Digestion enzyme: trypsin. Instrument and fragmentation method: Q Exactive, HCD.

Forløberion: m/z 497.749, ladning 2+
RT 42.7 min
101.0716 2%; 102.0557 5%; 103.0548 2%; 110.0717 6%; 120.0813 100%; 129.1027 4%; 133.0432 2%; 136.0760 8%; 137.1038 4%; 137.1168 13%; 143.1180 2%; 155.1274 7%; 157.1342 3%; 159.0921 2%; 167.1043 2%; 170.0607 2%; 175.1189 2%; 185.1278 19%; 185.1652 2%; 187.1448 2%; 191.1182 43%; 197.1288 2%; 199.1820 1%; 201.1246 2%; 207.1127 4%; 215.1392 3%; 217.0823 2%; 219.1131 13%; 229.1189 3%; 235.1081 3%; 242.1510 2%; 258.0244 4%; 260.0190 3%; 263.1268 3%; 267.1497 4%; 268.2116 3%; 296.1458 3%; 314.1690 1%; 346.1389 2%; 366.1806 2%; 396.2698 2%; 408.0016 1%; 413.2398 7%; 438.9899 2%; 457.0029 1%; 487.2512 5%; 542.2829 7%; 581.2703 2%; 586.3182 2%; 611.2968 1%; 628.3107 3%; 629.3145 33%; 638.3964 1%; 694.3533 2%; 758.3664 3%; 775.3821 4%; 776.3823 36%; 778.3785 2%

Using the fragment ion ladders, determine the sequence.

In neutral form, the 2+ precursor at m/z 497.749 has a mass of 993.483 Da.

y-ion series, C-terminus onward, starting at 19.018 (water plus a proton):
y1 185.1278: +166.1100 = R(+10.01)
y2 314.1690: +129.0412 = E
y3 413.2398: +99.0708 = V
y4 542.2829: +129.0431 = E
y5 629.3145: +87.0316 = S
y6 776.3823: +147.0678 = F
Gap from the last y ion to MH+: 218.11 = a gap that fits A + F (order open)

b ions, from the N-terminus, starting at a proton (1.007):
b2 219.1131: +218.1058 = a gap that fits A + F (order open)
b3 366.1806: +147.0675 = F

From these steps alone: [218.1058 Da]FSEVER[Label:13C(6)15N(4)].

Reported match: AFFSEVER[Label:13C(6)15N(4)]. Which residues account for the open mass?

Gap 218.1058 -> AF (218.106)
The whole peptide comes to 993.480 Da, against 993.483 measured.

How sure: 0.99
What each peak is: 102.0557 immonium E; 120.0813 immonium F; 185.1278 y_1; 191.1182 a_2; 201.1246 internal-EV-28; 207.1127 internal-FS-28; 217.0823 internal-SE; 219.1131 b_2; 229.1189 internal-EV; 235.1081 internal-FS; 314.1690 y_2; 366.1806 b_3; 413.2398 y_3; 542.2829 y_4; 629.3145 y_5; 758.3664 y_6-18; 776.3823 y_6